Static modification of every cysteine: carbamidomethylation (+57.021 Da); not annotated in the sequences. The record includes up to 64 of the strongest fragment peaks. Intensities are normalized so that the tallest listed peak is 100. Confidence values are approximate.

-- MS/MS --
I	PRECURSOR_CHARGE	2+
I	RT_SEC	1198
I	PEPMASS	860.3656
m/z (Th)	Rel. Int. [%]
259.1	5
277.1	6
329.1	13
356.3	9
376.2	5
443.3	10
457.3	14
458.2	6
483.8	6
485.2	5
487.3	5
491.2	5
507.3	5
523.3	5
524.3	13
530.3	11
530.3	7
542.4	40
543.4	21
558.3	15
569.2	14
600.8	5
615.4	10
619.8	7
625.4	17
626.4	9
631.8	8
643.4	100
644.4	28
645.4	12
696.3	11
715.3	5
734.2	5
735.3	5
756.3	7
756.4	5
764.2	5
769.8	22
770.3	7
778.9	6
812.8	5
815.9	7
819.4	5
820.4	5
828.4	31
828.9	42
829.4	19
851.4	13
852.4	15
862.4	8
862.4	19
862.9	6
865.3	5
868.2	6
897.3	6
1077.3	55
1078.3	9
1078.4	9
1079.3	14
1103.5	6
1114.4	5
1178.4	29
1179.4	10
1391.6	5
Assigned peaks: y2 at 329.1; b3 at 356.3; b4 at 443.3; y3 at 458.2; b5-H2O at 524.3; b5 at 542.4; y4-H2O at 569.2; a6 at 615.4; b6-H2O at 625.4; b11++ at 631.8; b6 at 643.4; b6 isotope at 644.4; b12++ at 696.3; y5 at 734.2; b13++ at 769.8; precursor-H2O++ at 851.4; y6 at 865.3; y8 at 1077.3; y8 isotope at 1078.3; y9 at 1178.4; y9 isotope at 1179.4; b12 at 1391.6
Call: IKNSVTPDMM(+15.99)EEM(+15.99)Y
Certainty: 80%
Other possibilities: IKNSVTPDM(+15.99)MEEM(+15.99)Y (15%)
The fragments leave the site open.
Protein: Large ribosomal subunit protein uL18 (RPL5, P46777) | Taxon: Homo sapiens

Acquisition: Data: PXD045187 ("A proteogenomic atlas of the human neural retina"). In terms of species, the sample is from Homo sapiens. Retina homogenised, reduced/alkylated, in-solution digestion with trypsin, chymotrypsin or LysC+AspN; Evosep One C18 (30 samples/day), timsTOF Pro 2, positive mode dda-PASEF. The sample: material: neural retina; clinical group: healthy (no visual impairment). Proteins were digested with chymotrypsin. Spectrometer: timsTOF Pro 2. Fragment masses are of low resolution, good to about 0.5 m/z.